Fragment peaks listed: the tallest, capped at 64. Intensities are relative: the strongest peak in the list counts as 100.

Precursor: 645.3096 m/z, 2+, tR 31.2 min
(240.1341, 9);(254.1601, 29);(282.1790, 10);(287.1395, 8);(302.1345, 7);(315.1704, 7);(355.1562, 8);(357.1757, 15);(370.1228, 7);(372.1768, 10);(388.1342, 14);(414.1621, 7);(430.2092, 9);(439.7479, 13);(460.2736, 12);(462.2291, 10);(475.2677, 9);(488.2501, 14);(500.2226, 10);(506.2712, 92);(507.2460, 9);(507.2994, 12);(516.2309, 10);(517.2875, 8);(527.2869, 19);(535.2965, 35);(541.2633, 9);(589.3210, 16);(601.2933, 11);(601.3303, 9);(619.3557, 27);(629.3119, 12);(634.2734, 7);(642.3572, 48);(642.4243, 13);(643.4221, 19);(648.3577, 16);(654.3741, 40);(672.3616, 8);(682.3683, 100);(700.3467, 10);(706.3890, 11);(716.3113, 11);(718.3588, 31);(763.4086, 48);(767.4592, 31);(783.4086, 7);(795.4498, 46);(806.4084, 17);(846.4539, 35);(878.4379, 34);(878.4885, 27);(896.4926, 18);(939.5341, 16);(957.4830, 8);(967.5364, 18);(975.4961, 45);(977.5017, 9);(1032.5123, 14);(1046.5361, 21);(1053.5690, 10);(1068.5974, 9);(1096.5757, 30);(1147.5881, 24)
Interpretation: GEAGPDGSLPYAR (99%)
Molecular formula: C55H84N16O20
Calculated mass: 1288.6048 Da
Bonds covered: 7 of 12
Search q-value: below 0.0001
Neutral mass: 1288.605 Da
Peak labels:
506.2712  y4
763.4086  y7
975.4961  y9
878.4379  y8
619.3557  y5
488.2501  y9(2+)
1032.5123  y10
706.3890  y6
957.4830  y9-H2O

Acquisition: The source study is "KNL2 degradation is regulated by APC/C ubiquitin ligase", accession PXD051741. Sample organism: Arabidopsis thaliana. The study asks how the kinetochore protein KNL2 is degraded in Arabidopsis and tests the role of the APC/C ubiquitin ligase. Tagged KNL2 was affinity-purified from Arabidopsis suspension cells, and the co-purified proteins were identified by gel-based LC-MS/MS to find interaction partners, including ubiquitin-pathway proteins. Recorded for this sample: extract: IgG bead affinity purification, in-gel tryptic digest. Enzyme used for proteolysis: trypsin. Instrument used: maXis.